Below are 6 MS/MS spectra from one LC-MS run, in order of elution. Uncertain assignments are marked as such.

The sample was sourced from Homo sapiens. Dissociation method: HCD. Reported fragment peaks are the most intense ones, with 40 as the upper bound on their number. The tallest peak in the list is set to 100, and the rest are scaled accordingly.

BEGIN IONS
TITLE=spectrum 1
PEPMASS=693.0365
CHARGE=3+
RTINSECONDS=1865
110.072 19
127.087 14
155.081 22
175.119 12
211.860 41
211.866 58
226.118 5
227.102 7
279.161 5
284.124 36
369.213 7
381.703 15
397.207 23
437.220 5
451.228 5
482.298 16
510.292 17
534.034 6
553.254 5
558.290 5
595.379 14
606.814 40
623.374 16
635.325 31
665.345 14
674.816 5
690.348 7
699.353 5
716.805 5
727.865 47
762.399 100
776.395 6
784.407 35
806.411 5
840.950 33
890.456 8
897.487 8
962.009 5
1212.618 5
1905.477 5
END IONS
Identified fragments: 175.119 = y1, 665.345 = y5, 762.399 = y6, 381.703 = y6++, 890.456 = y7, 558.290 = y9++, 1212.618 = y10, 606.814 = y10++, 635.325 = y11++, 699.353 = y12++, 727.865 = y13++, 784.407 = y14++, 840.950 = y15++, 897.487 = y16++, 962.009 = y17++, 155.081 = b2, 284.124 = b3, 397.207 = b4, 510.292 = b5, 623.374 = b6, 437.220 = y7-NH3++, 127.087 = a2, 369.213 = a4, 482.298 = a5, 595.379 = a6, 226.118 = internal PQ, 227.102 = internal PE, 451.228 = internal PPQQ, 110.072 = imm H
Assignment: GPEILLGQGPPQQPPQQHR
P(correct): 0.99
Mass error: +0.6 ppm
Cleavages seen: 13 of 18

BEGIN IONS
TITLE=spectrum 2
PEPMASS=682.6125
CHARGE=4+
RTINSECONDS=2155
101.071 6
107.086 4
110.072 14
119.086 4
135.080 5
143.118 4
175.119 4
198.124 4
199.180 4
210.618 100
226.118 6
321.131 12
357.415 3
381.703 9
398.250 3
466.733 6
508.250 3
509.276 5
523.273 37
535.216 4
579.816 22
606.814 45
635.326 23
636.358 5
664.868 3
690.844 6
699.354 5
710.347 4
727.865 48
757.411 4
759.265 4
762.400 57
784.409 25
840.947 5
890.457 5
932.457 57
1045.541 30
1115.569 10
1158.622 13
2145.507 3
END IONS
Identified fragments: 175.119 = y1, 762.400 = y6, 381.703 = y6++, 890.457 = y7, 1115.569 = y9, 606.814 = y10++, 635.326 = y11++, 699.354 = y12++, 727.865 = y13++, 784.409 = y14++, 523.273 = y14+++, 840.947 = y15++, 690.844 = y12-NH3++, 198.124 = internal PQ-CO, 226.118 = internal PQ, 101.071 = imm Q, 110.072 = imm H
Assignment: (ac)-ALRPGNGPEILLGQGPPQQPPQQHR
P(correct): 0.90
Mass error: -5.7 ppm
Cleavages seen: 10 of 24

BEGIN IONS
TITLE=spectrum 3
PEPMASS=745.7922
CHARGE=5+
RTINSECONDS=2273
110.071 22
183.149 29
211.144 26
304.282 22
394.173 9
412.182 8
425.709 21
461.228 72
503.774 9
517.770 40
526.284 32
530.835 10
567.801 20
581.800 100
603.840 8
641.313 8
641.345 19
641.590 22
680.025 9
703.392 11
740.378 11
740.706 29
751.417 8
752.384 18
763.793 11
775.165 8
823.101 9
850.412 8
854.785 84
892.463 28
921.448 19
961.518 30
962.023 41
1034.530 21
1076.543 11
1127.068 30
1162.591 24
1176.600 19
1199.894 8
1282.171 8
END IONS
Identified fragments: 961.518 = y16++, 641.345 = y16+++, 1076.543 = y18++, 1127.068 = y19++, 1176.600 = y20++, 854.785 = y22+++, 412.182 = b3, 850.412 = b7, 425.709 = b7++, 921.448 = b8, 461.228 = b8++, 1034.530 = b9, 517.770 = b9++, 1162.591 = b10, 581.800 = b10++, 394.173 = b3-H2O, 183.149 = internal PL-CO, 211.144 = internal PL, 526.284 = internal PLVTD, 641.313 = internal PLVTDD, 110.071 = imm H, 962.023 = y16++ M+1
Assignment: HHHPPMIALQPLVTDDPTQVHHHQEVILVQTR isolated at M+1
P(correct): 0.90
Cleavages seen: 9 of 31

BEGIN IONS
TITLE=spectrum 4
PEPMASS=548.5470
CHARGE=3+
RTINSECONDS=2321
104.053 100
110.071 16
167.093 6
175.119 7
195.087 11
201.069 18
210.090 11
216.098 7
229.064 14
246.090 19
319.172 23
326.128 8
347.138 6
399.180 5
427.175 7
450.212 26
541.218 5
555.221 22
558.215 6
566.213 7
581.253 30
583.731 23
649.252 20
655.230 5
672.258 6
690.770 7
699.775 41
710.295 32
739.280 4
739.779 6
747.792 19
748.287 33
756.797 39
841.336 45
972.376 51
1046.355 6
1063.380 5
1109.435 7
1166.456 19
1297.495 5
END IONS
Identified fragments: 175.119 = y1, 319.172 = y3, 450.212 = y4, 581.253 = y5, 710.295 = y6, 841.336 = y7, 972.376 = y8, 1109.435 = y9, 555.221 = y9++, 1166.456 = y10, 583.731 = y10++, 1297.495 = y11, 649.252 = y11++, 699.775 = y12++, 756.797 = y13++, 246.090 = b2, 347.138 = b3, 672.258 = b6, 1063.380 = b9, 690.770 = y12-H2O++, 747.792 = y13-H2O++, 748.287 = y13-NH3++, 229.064 = b2-NH3, 655.230 = b6-NH3, 1046.355 = b9-NH3, 167.093 = internal GH-CO, 195.087 = internal GH, 216.098 = internal NT, 326.128 = internal MGH, 427.175 = internal TMGH, 104.053 = imm M, 110.071 = imm H
Assignment: MNTMGHMMEMMGSR
P(correct): 0.99
Mass error: -1.5 ppm
Cleavages seen: 12 of 13

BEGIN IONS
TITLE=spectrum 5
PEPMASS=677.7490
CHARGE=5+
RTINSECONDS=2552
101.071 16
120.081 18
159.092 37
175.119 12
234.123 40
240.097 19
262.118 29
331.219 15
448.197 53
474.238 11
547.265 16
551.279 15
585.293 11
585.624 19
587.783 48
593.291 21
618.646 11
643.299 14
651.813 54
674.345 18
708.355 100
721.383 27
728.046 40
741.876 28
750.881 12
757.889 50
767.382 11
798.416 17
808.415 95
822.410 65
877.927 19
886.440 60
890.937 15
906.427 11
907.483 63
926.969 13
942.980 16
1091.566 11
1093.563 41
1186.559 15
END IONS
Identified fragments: 175.119 = y1, 331.219 = y2, 587.783 = y9++, 651.813 = y10++, 708.355 = y11++, 757.889 = y12++, 822.410 = y13++, 886.440 = y14++, 942.980 = y15++, 1091.566 = y18++, 728.046 = y18+++, 643.299 = y10-NH3++, 877.927 = y14-NH3++, 674.345 = precursor-NH3^5, 101.071 = imm Q, 120.081 = imm F
Assignment: GERKGRN(deam)EKFPSLLQEVLQGYHHHPDRR
P(correct): 0.65
Other contenders: GERKGRNEKFPSLLQEVLQGYHHHPDRR isolated at M+1 (0.25)

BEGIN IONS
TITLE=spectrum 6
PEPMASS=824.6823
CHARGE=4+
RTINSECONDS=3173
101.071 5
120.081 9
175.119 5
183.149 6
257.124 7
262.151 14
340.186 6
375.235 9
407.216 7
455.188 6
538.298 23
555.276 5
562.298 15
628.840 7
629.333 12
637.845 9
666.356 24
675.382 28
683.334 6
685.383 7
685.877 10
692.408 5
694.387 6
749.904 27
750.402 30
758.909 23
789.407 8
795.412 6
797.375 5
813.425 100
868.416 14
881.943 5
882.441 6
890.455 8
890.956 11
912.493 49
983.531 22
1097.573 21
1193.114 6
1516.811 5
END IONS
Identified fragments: 175.119 = y1, 262.151 = y2, 375.235 = y3, 538.298 = y4, 666.356 = y5, 813.425 = y6, 407.216 = y6++, 912.493 = y7, 983.531 = y8, 1097.573 = y9, 890.455 = y15++, 795.412 = b20+++, 881.943 = y15-NH3++, 750.402 = b12-NH3++, 340.186 = internal LEP, 555.276 = internal PIETN, 562.298 = internal REYI, 683.334 = internal PIETNQ, 101.071 = imm Q, 120.081 = imm F, 882.441 = y15-NH3++ M+1, 890.956 = y15++ M+1
Assignment: (ac)-SVDKREYIIKLEPIETNQNAVFQYISR
P(correct): 0.90
Mass error: -7.5 ppm
Cleavages seen: 10 of 26